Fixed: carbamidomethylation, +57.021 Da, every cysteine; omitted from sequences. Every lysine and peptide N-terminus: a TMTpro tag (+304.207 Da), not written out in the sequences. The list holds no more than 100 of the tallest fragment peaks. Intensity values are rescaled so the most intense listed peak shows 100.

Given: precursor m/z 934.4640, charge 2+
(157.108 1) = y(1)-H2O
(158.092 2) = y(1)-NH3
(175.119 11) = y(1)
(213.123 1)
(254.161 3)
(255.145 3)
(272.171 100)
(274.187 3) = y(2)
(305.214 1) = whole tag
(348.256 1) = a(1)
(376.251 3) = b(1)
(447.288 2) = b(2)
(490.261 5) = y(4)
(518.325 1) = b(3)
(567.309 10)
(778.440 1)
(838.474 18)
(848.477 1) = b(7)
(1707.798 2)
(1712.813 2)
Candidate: AAATSAAAGESADSEVR [0.90]
Modified residues: only the fixed ones
Calculated monoisotopic mass: 1866.9244 Da
Precursor error: -5.9 ppm
Protein: Pantothenate kinase 2 (Pank2, F1LT70)
Protein positions: 29-45
Taxon: Rattus norvegicus
Observed mass: 1866.913 Da

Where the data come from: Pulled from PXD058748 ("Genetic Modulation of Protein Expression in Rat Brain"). Taxon: Rattus norvegicus. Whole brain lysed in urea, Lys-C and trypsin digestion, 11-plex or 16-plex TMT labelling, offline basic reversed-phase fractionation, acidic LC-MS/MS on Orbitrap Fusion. Sample details: material: whole brain. Digestion was done with trypsin. Peptides were fragmented with HCD and the spectra were recorded on Orbitrap Fusion.